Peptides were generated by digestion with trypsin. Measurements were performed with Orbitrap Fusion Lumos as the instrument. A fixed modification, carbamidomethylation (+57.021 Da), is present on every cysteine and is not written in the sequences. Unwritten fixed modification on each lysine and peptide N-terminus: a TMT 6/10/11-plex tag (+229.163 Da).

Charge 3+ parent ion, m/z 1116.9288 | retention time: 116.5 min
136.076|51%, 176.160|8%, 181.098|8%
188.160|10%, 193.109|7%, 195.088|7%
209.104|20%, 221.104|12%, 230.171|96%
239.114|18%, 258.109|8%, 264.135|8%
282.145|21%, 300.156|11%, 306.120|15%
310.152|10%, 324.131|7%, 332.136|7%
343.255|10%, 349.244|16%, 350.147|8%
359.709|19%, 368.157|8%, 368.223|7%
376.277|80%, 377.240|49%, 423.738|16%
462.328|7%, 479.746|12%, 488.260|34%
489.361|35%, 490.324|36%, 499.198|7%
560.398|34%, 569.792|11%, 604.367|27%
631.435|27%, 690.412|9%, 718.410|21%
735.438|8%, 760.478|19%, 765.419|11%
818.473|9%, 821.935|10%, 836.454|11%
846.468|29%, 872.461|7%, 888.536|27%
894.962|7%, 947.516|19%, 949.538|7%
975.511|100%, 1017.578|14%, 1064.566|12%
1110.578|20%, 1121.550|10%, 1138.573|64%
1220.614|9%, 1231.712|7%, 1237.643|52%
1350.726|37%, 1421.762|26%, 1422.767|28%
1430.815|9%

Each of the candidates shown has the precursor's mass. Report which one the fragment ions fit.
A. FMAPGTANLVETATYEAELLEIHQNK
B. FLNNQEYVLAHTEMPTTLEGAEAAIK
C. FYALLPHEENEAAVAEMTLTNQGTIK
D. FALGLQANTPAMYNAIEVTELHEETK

Best fit: B

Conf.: very strong
Ion assignments: y1 376.277, y2 489.361, y3 560.398, y4 631.435, y5 760.478, y7 888.536, y8 1017.578, y10 1231.712, b1 377.240, b2 490.324, b3 604.367, b4 718.410, b5 846.468, b6 975.511, b7 1138.573, b8 1237.643, b9 1350.726, b10 1421.762, b13(2+) 894.962, b7-NH3 1121.550, b8-NH3 1220.614, a1 349.244, a2 462.328, a4 690.412, a5 818.473, a6 947.516, a7 1110.578, int AH 209.104, int HT-H2O 221.104, int HT 239.114, int QE 258.109, int PTT-H2O 282.145, int PTT 300.156, int AHT 310.152, int HTE-H2O 350.147, int HTE 368.157, int HTEM 499.198, immonium Y 136.076, intact tag 230.171, b10 13C 1422.767